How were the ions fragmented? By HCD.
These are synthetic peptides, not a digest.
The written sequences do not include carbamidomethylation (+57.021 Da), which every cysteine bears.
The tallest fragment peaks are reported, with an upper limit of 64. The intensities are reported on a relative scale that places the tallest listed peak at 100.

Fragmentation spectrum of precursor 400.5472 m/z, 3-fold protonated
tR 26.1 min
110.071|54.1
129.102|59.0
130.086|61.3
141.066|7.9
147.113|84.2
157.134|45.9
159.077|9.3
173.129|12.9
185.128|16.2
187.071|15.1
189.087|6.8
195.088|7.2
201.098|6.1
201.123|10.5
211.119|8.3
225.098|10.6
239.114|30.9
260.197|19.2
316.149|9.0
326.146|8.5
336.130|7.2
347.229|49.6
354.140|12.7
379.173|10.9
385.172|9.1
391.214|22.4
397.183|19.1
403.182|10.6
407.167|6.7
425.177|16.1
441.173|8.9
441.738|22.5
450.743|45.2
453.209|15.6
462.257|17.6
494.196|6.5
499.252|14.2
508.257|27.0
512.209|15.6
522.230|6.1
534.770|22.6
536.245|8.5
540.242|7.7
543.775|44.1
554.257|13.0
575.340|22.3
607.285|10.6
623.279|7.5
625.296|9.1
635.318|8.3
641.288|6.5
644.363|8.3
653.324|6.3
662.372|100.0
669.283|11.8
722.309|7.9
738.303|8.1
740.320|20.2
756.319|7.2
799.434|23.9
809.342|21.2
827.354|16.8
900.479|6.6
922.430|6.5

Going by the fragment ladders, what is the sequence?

Precursor record: m/z 400.5472 | charge 3+ | neutral mass 1198.620 Da.

y ions read from the C-terminal end; the starting point is water plus a proton (19.018):
y1 147.113: +128.095 = K
y2 260.197: +113.084 = L/I
y3 347.229: +87.032 = S
y4 462.257: +115.028 = D
y5 575.340: +113.083 = L/I
y6 662.372: +87.032 = S
y7 799.434: +137.062 = H
y8 900.479: +101.045 = T
MH+ exceeds the last y ion by 299.15, corresponding to a gap that may be L/I + W (this step gives no order)

b series (read from the N-terminus; start 1.007, a proton):
b2 185.128: +184.121 = a gap that may be A + L/I (this step gives no order)
b? 625.296: +440.168 = a gap, not read here

Joining the ladders at b 185.128 and y 900.479: 115.03 = D

Result: <gap 184.121>DTHSLDSLK, incomplete where a mass is shown. Mass does not tell L from I, so L stands for either.

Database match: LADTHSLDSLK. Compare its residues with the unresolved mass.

The gap of 184.121 is LA, calculated 184.121.
Its calculated mass is 1198.619 Da, and the precursor gives 1198.620.

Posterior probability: 99%
What each peak is:
Imm-H: 110.071
y1-H2O+: 129.102
y1-NH3+: 130.086
y1+: 147.113
a2+: 157.134
int AD-CO: 159.077
int SL-CO: 173.129
b2+: 185.128
int AD: 187.071
int SL: 201.123
int TH-CO: 211.119
int HS: 225.098
int TH: 239.114
y2+: 260.197
int SLD: 316.149
int THS: 326.146
int DTH-H2O: 336.130
y3+: 347.229
int DTH: 354.140
y7-H2O++: 391.214
int SLDS: 403.182
int ADTH: 425.177
int DTHS: 441.173
y8-H2O++: 441.738
y8++: 450.743
int HSLD: 453.209
y4+: 462.257
y9-H2O++: 499.252
y9++: 508.257
y10-H2O++: 534.770
y10++: 543.775
y5+: 575.340
b6-H2O+: 607.285
b6+: 625.296
y6-H2O+: 644.363
y6+: 662.372
y7+: 799.434
y8+: 900.479
b9-H2O+: 922.430